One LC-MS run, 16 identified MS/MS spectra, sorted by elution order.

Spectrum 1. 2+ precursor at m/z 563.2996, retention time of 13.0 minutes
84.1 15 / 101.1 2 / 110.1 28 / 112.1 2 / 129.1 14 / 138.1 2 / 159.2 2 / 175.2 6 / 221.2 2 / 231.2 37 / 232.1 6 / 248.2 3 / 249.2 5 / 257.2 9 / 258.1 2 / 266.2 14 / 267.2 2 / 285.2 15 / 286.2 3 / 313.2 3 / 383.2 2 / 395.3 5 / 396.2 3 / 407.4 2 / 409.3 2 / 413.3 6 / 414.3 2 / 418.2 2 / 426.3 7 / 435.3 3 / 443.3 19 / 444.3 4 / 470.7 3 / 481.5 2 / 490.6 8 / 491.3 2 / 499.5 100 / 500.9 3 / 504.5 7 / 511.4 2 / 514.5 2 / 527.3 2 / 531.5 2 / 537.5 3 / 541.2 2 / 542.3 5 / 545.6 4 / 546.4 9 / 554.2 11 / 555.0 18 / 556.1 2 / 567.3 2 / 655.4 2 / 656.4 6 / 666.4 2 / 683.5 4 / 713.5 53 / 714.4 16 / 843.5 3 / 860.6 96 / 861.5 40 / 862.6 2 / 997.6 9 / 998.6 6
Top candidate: KHFGNVPNGR [very strong]
Molecular formula: C49H76N18O13
Precursor mass error: +0.6 ppm
Explained intensity: 69%
Protein's organism: Toxoplasma gondii
Order not fixed by the main ion series: P7-G9
Matched peaks:
ion	m/z
y1	175.2
y4	443.3
y5	542.3
y6	656.4
y7	713.5
y8	860.6
y9	997.6
y9^2	499.5
b2	266.2
b3	413.3
b6	683.5
y4-NH3	426.3
y8-NH3	843.5
b2-H2O	248.2
b2-NH3	249.2
b3-H2O	395.3
a1	101.1
precursor-H2O^2	554.2
Imm-H	110.1
b3+i	414.3
y4+i	444.3
y7+i	714.4
y8+i	861.5
y9+i	998.6

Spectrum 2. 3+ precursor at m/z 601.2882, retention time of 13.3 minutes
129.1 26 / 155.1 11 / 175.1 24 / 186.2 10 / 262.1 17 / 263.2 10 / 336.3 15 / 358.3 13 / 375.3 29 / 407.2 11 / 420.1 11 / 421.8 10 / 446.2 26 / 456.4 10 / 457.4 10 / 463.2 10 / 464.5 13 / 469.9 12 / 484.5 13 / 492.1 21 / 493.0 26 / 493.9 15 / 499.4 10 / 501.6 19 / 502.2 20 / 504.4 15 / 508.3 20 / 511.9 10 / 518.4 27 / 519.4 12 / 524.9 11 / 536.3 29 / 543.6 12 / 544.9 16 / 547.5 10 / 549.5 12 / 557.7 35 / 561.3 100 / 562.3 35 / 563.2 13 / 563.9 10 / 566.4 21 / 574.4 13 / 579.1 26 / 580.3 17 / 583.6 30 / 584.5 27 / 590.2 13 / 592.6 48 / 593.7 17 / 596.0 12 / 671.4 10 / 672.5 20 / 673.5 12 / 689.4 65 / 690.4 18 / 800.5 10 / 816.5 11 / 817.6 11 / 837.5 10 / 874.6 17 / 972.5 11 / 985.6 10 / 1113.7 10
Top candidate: KLEHASM[+15.9949]DGQQGELSR [very strong]
Molecular formula: C72H120N24O28S
Precursor mass error: +0.2 ppm
Explained intensity: 38%
Protein's organism: Toxoplasma gondii
Order not fixed by the main ion series: L2-E3, A5-M7
Matched peaks:
ion	m/z
y1	175.1
y2	262.1
y3	375.3
y4	504.4
y5	561.3
y6	689.4
y7	817.6
y8	874.6
y15^2	837.5
b3^2	186.2
b4	508.3
b7^2	407.2
b9	985.6
b10	1113.7
b10^2	557.7
y3-NH3	358.3
y7-NH3	800.5
y5+i	562.3
y6+i	690.4

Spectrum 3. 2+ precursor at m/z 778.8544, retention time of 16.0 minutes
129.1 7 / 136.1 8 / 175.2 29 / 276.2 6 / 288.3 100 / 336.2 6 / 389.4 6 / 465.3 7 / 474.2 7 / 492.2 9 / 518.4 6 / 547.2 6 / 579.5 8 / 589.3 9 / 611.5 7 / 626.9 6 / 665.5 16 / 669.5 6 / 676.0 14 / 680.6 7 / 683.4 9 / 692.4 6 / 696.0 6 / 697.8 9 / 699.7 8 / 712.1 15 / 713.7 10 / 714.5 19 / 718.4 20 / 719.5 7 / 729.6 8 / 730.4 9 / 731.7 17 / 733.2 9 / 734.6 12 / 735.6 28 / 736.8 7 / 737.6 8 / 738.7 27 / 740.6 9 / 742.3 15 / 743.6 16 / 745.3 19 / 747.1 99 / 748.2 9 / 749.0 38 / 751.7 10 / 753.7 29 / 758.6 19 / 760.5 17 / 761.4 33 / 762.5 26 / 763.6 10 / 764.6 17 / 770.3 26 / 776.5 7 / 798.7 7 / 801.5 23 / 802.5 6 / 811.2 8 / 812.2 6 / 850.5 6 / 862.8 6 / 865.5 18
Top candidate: YGDNNKM[+15.9949]EAELTR [strong]
Molecular formula: C63H101N19O25S
Precursor mass error: +0.4 ppm
Explained intensity: 13%
Protein's organism: Toxoplasma gondii
Order not fixed by the main ion series: Y1-D3, N4-K6
Matched peaks:
ion	m/z
y1	175.2
y2	276.2
y3	389.4
y4	518.4
y5	589.3
y6	718.4
y7	865.5
y10^2	611.5
b3	336.2
b6	692.4
b5-NH3	547.2
y6+i	719.5

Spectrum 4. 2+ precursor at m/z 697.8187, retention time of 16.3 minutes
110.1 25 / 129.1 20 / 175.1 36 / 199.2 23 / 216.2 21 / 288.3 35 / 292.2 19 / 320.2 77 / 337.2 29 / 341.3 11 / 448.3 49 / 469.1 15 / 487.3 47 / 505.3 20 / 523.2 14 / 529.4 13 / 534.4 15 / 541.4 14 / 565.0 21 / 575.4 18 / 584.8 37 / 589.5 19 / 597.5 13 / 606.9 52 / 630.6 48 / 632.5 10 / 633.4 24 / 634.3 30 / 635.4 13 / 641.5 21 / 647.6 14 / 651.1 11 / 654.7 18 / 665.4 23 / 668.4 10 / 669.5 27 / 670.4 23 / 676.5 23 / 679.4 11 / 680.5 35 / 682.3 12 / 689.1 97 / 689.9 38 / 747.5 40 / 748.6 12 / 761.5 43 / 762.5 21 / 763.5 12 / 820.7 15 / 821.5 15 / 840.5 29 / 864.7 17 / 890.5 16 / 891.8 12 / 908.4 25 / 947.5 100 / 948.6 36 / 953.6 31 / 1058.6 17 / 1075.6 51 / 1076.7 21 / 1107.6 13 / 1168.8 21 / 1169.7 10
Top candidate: [-17.0265]-QAHQGEGESAEIR [very strong]
Molecular formula: C56H87N19O23
Precursor mass error: +0.4 ppm
Explained intensity: 50%
Protein's organism: Toxoplasma gondii
Order not fixed by the main ion series: Q1-A2, G7-E8, S9-E11
Matched peaks:
ion	m/z
y1	175.1
y2	288.3
y5	575.4
y7	761.5
y8	890.5
y9	947.5
y10	1075.6
y11^2	606.9
b3	320.2
b4	448.3
b5	505.3
b6	634.3
b11	1107.6
y10-NH3	1058.6
b5-H2O	487.3
a3	292.2
precursor-H2O^2	689.1
Imm-H	110.1
b6+i	635.4
y7+i	762.5
y9+i	948.6
y10+i	1076.7

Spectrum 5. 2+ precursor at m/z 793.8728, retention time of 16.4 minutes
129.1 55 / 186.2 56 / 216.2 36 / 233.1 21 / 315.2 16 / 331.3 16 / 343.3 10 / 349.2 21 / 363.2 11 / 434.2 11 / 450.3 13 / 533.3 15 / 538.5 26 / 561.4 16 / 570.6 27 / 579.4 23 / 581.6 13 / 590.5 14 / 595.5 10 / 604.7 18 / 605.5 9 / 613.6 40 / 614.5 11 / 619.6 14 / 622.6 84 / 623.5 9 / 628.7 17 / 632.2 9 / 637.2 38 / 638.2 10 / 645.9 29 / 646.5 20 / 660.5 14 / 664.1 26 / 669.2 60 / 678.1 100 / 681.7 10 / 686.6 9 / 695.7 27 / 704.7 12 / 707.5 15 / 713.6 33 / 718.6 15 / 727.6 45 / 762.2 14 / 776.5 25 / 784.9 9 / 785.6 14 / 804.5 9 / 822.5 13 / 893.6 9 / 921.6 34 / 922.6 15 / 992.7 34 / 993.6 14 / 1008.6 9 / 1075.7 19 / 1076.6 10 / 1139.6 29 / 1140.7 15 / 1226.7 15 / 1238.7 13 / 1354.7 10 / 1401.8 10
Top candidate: GKYTEKDVAM[+15.9949]SQVD [very strong]
Molecular formula: C66H107N17O26S
Precursor mass error: +1.0 ppm
Explained intensity: 42%
Protein's organism: Toxoplasma gondii
Order not fixed by the main ion series: G1-K2
Matched peaks:
ion	m/z
y2	233.1
y9	1008.6
y11	1238.7
y12	1401.8
b2	186.2
b3	349.2
b4	450.3
b5	579.4
b6	707.5
b7	822.5
b8	921.6
b9	992.7
b10	1139.6
b10^2	570.6
b11	1226.7
b12	1354.7
b12^2	678.1
b13^2	727.6
y3-H2O	343.3
b3-H2O	331.3
b5-H2O	561.4
b7-H2O	804.5
precursor-H2O^2	784.9
b8+i	922.6
b9+i	993.6
b10+i	1140.7

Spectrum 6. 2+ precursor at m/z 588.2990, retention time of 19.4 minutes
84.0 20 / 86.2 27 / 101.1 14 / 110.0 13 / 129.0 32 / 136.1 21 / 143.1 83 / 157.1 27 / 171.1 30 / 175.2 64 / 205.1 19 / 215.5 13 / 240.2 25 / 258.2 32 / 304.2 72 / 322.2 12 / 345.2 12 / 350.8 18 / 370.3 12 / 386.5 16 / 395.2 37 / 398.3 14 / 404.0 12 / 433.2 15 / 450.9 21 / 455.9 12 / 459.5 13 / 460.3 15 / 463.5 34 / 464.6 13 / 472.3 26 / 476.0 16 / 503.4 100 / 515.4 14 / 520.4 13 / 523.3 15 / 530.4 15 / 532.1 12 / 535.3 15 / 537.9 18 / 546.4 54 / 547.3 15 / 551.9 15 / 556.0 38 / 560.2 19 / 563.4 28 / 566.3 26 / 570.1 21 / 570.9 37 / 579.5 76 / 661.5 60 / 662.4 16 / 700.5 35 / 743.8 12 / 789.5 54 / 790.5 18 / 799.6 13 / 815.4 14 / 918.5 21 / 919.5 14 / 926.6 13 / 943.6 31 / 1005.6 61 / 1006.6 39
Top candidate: GISEKDLEER [very strong]
Molecular formula: C48H82N14O20
Precursor mass error: +0.4 ppm
Explained intensity: 55%
Protein's organism: Toxoplasma gondii
Order not fixed by the main ion series: G1-I2
Matched peaks:
ion	m/z
y1	175.2
y2	304.2
y3	433.2
y4	546.4
y5	661.5
y6	789.5
y6^2	395.2
y7	918.5
y8	1005.6
y8^2	503.4
b2	171.1
b3	258.2
b5	515.4
y1-H2O	157.1
b3-H2O	240.2
a2	143.1
precursor-H2O^2	579.5
Imm-L/I	86.2
y4+i	547.3
y5+i	662.4
y6+i	790.5
y7+i	919.5
y8+i	1006.6

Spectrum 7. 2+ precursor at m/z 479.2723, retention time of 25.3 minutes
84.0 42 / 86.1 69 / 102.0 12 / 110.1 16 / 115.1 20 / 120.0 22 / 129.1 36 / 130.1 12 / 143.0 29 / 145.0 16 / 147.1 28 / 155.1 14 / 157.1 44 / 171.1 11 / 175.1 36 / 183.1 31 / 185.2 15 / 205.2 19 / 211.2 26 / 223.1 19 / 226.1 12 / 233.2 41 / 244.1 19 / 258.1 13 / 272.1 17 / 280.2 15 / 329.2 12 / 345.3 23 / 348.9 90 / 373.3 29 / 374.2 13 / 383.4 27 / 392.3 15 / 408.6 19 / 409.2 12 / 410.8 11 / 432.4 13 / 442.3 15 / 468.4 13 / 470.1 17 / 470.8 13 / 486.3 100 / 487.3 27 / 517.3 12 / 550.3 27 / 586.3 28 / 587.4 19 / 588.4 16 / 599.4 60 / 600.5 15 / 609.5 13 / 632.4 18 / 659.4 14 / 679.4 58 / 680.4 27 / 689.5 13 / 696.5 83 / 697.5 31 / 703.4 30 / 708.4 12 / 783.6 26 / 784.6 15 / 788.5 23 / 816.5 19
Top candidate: SSSPLLTPR [very strong]
Molecular formula: C41H72N12O14
Precursor mass error: +1.0 ppm
Explained intensity: 42%
Protein's organism: Toxoplasma gondii
Order not fixed by the main ion series: P8-R9
Matched peaks:
ion	m/z
y2	272.1
y3	373.3
y4	486.3
y5	599.4
y6	696.5
y6^2	348.9
y7^2	392.3
y4-H2O	468.4
a2	147.1
b2-H2O or y1-H2O	157.1
b2 or y1	175.1
y7 or b8	783.6
Imm-L/I	86.1
y4+i	487.3
y5+i	600.5
y6+i	697.5

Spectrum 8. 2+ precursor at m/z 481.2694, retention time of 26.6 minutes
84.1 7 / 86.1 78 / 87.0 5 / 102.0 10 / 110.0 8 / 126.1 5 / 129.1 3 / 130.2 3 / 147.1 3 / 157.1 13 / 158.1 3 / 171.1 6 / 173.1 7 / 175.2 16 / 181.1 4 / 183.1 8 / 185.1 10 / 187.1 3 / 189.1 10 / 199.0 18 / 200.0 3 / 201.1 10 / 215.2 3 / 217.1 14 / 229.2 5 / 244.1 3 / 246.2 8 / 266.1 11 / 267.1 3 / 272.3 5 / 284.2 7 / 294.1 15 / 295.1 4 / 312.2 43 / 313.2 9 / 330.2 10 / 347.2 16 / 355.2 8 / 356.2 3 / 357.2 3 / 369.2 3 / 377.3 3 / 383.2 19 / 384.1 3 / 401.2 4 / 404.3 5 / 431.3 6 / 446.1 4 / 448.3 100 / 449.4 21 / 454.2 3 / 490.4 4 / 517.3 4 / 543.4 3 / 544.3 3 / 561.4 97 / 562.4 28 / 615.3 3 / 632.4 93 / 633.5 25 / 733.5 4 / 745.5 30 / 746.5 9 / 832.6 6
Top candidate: ESLAITTAR [very strong]
Molecular formula: C40H72N12O15
Precursor mass error: +0.2 ppm
Explained intensity: 78%
Protein's organism: Toxoplasma gondii
Order not fixed by the main ion series: none
Matched peaks:
ion	m/z
y1	175.2
y2	246.2
y3	347.2
y4	448.3
y5	561.4
y6	632.4
y7	745.5
y8	832.6
b2	217.1
b3	330.2
b4	401.2
b6	615.3
y1-H2O	157.1
y2-NH3	229.2
y4-NH3	431.3
y5-H2O	543.4
b2-H2O	199.0
b3-H2O	312.2
b4-H2O	383.2
a1	102.0
a2	189.1
Imm-L/I	86.1
b4-H2O+i	384.1
y4+i	449.4
y5+i	562.4
y6+i	633.5
y7+i	746.5

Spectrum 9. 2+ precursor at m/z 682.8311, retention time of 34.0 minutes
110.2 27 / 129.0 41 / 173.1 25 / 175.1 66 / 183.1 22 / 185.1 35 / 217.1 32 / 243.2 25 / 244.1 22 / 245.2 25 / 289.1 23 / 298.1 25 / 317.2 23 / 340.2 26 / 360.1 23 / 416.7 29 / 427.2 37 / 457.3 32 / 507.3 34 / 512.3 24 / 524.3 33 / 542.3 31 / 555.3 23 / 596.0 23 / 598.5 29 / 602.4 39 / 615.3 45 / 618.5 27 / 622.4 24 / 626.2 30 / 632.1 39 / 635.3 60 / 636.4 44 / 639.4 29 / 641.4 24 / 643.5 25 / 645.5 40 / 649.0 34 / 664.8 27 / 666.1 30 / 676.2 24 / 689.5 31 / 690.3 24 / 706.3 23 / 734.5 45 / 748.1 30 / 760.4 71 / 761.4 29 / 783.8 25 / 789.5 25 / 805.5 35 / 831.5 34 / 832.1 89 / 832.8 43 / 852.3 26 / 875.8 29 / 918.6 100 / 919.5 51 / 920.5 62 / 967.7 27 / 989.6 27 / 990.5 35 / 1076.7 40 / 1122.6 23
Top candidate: GGSSSASAASWVAAR [very strong]
Molecular formula: C56H89N19O21
Precursor mass error: -0.3 ppm
Explained intensity: 27%
Protein's organism: Toxoplasma gondii
Order not fixed by the main ion series: G1-S4, W11-V12
Matched peaks:
ion	m/z
y1	175.1
y3	317.2
y5	602.4
y6	689.5
y7	760.4
y8	831.5
y8^2	416.7
y9	918.6
y10	989.6
y11	1076.7
b4	289.1
b9	676.2
y7+i	761.4
y9+i	919.5

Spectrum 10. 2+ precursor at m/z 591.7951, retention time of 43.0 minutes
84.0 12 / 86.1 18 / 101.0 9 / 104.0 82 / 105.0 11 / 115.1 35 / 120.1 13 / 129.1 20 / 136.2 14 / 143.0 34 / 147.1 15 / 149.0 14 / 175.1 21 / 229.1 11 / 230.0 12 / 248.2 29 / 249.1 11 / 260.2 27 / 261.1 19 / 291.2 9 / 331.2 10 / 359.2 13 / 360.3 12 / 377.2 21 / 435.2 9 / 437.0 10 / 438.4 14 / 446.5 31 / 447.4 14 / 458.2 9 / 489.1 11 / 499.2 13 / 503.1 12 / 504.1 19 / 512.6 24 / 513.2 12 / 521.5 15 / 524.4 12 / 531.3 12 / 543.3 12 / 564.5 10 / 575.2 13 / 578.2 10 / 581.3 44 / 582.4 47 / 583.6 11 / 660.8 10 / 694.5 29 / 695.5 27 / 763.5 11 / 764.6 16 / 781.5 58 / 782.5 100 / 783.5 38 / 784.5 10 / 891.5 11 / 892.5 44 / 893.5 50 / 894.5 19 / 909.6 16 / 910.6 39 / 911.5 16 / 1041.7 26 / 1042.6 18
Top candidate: AAMQSLGFETK [very strong]
Molecular formula: C51H83N13O17S
Precursor mass error: +0.5 ppm
Explained intensity: 35%
Protein's organism: Toxoplasma gondii
Order not fixed by the main ion series: none
Matched peaks:
ion	m/z
y1	147.1
y2	248.2
y3	377.2
y4	524.4
y5	581.3
y5^2	291.2
y6	694.5
y7	781.5
y8	909.6
b2	143.0
b5	489.1
y3-H2O	359.2
a2	115.1
precursor-H2O^2	582.4
Imm-L/I	86.1
Imm-M	104.0
Imm-F	120.1

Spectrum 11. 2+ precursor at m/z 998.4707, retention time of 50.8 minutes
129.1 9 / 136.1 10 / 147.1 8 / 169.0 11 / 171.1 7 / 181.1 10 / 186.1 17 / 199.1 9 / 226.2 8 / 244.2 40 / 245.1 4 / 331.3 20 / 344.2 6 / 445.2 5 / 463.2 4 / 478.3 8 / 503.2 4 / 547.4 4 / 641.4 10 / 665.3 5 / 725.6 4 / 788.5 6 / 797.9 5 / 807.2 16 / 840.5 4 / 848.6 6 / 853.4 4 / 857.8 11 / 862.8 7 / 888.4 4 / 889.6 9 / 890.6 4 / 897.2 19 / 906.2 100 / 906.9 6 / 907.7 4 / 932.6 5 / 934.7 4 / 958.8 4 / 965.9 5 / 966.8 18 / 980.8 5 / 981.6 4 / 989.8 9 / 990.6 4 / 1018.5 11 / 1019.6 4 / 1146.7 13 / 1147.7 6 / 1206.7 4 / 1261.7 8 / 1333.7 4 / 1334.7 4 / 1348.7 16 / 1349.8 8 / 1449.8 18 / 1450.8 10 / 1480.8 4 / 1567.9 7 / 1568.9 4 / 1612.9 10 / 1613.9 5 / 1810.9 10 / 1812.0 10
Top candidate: GQPTYTSDKETFYFSPK [very strong]
Molecular formula: C92H130N20O30
Precursor mass error: +0.3 ppm
Explained intensity: 73%
Protein's organism: Toxoplasma gondii
Order not fixed by the main ion series: G1-Q2
Matched peaks:
ion	m/z
y1	147.1
y2	244.2
y3	331.3
y4	478.3
y5	641.4
y6	788.5
y7	889.6
y8	1018.5
y9	1146.7
y10	1261.7
y11	1348.7
y12	1449.8
y12^2	725.6
y13	1612.9
y13^2	807.2
y14^2	857.8
y15	1810.9
y15^2	906.2
b2	186.1
b5	547.4
y1-H2O	129.1
y2-H2O	226.2
y14-H2O^2	848.6
y15-H2O^2	897.2
b2-NH3	169.0
precursor-H2O^2	989.8
Imm-Y	136.1
y7+i	890.6
y8+i	1019.6
y9+i	1147.7
y11+i	1349.8
y12+i	1450.8
y13+i	1613.9
y15+i	1812.0

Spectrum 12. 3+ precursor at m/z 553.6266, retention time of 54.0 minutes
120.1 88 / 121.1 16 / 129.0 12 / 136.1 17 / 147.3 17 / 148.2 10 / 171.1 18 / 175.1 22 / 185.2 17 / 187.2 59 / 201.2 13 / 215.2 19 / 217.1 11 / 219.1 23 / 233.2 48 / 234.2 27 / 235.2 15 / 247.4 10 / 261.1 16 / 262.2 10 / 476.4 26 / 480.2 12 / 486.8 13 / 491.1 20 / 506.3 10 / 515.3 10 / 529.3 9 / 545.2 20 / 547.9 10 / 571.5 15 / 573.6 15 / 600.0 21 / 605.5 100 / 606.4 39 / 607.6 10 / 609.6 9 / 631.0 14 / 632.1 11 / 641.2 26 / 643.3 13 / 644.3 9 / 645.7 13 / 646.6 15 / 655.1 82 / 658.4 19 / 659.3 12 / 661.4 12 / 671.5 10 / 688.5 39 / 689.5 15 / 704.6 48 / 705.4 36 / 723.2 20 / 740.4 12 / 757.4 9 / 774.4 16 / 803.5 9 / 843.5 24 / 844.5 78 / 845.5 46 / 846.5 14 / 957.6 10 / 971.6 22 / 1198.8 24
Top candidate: TLFVGGISYDTTEKK [strong]
Molecular formula: C75H119N17O25
Precursor mass error: +1.0 ppm
Explained intensity: 28%
Protein's organism: Toxoplasma gondii
Order not fixed by the main ion series: T1-L2, F3-V4, G6-I7, S8-D10, T11-K14
Matched peaks:
ion	m/z
y1	147.3
y5	606.4
y8	971.6
y10^2	571.5
y11	1198.8
y11^2	600.0
y13^2	723.2
b2	215.2
b7	688.5
a2	187.2
precursor-H2O^3	547.9
Imm-F	120.1
Imm-Y	136.1
y5+i	607.6
b7+i	689.5

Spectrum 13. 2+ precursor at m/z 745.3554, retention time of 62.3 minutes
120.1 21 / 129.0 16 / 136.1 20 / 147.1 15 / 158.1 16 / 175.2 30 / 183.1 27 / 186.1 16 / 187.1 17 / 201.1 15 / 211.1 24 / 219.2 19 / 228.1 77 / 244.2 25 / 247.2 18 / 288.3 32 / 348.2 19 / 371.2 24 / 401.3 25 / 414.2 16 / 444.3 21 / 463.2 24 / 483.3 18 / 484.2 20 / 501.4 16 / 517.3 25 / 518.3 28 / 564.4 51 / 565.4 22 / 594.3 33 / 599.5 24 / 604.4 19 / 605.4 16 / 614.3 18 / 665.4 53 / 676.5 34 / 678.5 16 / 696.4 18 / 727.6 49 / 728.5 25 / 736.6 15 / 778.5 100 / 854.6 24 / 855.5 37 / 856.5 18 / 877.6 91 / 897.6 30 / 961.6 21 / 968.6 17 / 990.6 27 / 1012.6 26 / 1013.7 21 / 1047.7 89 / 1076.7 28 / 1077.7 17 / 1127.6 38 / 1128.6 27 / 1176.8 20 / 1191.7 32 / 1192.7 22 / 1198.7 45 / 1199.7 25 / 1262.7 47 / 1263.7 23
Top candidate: LNADDSM[+15.9949]YYILR [very strong]
Molecular formula: C65H100N16O22S
Precursor mass error: +2.9 ppm
Explained intensity: 31%
Protein's organism: Toxoplasma gondii
Order not fixed by the main ion series: L1-N2, S6-M7
Matched peaks:
ion	m/z
y1	175.2
y2	288.3
y3	401.3
y4	564.4
y5	727.6
y7	961.6
y8	1076.7
y9	1191.7
y10	1262.7
b2	228.1
b4	414.2
a5	501.4
precursor-H2O^2	736.6
Imm-Y	136.1
y4+i	565.4
y5+i	728.5
y8+i	1077.7
y9+i	1192.7
y10+i	1263.7

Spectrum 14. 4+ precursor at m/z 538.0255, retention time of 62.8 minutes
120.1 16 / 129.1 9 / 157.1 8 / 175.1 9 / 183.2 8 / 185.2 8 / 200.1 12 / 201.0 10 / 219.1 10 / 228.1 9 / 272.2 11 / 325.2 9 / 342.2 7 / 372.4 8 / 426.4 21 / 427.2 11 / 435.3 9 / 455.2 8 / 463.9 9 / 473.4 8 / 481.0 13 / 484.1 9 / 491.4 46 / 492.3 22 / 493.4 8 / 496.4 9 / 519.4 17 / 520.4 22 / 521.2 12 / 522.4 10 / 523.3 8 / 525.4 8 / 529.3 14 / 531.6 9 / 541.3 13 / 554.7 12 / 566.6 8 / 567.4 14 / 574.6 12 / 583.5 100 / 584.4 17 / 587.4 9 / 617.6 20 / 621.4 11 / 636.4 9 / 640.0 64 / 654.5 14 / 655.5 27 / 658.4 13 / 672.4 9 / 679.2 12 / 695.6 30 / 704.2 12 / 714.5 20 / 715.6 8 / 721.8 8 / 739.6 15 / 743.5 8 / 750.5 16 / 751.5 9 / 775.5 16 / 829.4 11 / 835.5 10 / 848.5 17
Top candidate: EAQETLAQLGAADHFAALHR [very strong]
Molecular formula: C93H145N29O30
Precursor mass error: +0.8 ppm
Explained intensity: 35%
Protein's organism: Toxoplasma gondii
Order not fixed by the main ion series: E1-L6, A12-H14, A17-H19
Matched peaks:
ion	m/z
y1	175.1
y4	496.4
y5	567.4
y6	714.5
y9^2	519.4
y10^2	554.7
y11^2	583.5
y12^2	640.0
y13^2	704.2
y14^2	739.6
b6	672.4
b7	743.5
b2-H2O	183.2
b5-H2O	541.3
Imm-F	120.1
y6+i	715.6

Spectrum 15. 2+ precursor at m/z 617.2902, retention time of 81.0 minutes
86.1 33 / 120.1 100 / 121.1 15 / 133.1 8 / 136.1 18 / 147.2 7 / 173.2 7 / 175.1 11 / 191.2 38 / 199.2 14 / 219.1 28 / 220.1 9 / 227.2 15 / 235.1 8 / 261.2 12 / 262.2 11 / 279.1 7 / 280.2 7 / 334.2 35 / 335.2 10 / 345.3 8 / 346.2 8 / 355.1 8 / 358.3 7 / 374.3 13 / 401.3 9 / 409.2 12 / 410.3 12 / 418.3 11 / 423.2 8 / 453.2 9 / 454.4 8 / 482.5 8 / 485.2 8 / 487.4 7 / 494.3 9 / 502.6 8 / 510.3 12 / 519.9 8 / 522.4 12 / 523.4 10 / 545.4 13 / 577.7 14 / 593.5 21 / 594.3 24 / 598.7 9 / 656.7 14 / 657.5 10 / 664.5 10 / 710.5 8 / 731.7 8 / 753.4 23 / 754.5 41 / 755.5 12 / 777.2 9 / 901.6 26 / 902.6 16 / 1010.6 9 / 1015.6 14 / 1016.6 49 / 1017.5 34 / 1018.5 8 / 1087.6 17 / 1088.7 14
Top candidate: FADFC[+57.0215]AIFSR [very strong]
Molecular formula: C57H80N14O15S
Precursor mass error: +0.8 ppm
Explained intensity: 24%
Protein's organism: Toxoplasma gondii
Order not fixed by the main ion series: F1-A2, F8-S9
Matched peaks:
ion	m/z
y1	175.1
y3	409.2
y4	522.4
y5	593.5
y6	753.4
y8	1015.6
b2	219.1
b3	334.2
a2	191.2
a4	453.2
Imm-L/I	86.1

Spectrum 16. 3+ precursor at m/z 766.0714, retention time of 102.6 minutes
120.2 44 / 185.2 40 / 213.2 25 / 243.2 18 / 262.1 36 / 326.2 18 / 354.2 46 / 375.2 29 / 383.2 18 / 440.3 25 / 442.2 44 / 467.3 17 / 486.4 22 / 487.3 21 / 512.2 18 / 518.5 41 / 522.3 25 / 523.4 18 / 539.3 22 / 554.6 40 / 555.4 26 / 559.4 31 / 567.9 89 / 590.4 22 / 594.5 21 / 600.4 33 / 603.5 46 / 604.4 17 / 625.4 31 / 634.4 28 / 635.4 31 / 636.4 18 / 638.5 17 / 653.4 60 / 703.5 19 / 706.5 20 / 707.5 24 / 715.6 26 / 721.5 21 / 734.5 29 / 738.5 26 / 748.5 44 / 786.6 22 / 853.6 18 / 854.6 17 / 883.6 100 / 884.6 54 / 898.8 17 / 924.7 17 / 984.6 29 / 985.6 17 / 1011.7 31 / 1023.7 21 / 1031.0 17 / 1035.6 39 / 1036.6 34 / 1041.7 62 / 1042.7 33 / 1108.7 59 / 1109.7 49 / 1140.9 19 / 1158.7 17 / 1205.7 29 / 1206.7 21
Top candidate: VSSFASQPALSLPSAFFSPSLR [strong]
Molecular formula: C106H162N26O31
Precursor mass error: +1.1 ppm
Explained intensity: 17%
Protein's organism: Toxoplasma gondii
Order not fixed by the main ion series: V1-Q7, P8-L12, S18-P19, S20-R22
Matched peaks:
ion	m/z
y3	375.2
y5	559.4
y6	706.5
y7	853.6
y8	924.7
y9	1011.7
y10	1108.7
b7	707.5
y15-H2O^2 or b8-H2O	786.6
Imm-F	120.2
y10+i	1109.7

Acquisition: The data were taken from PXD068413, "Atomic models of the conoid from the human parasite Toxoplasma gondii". Sample origin: Toxoplasma gondii. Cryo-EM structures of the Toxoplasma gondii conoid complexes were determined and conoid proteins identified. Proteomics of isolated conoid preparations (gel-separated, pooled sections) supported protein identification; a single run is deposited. The digestion used trypsin. The instrument used was Orbitrap Eclipse. Fragments were measured at unit resolution, so match them within 0.5 m/z.